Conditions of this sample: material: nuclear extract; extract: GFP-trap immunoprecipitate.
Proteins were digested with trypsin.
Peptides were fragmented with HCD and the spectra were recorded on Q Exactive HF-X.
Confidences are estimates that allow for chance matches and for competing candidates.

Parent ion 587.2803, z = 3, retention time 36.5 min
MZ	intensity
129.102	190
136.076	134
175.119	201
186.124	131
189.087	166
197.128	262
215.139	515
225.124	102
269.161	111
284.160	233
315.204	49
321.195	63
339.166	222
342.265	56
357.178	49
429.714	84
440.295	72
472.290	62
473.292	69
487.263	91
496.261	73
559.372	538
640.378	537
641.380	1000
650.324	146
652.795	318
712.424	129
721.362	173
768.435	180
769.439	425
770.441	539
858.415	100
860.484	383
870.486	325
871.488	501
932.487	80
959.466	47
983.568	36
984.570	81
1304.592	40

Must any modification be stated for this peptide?
None to report.

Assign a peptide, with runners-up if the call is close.
#1 EINVSEETHAYSQPR (confidence 0.99)

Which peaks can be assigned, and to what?
175.12 [y1], 487.26 [y4], 650.32 [y5], 721.36 [y6], 858.42 [y7], 429.71 [y7(2+)], 959.47 [y8], 1304.59 [y11], 652.80 [y11(2+)], 357.18 [b3], 225.12 [b2-H2O], 339.17 [b3-H2O], 215.14 [a2], 136.08 [imm Y]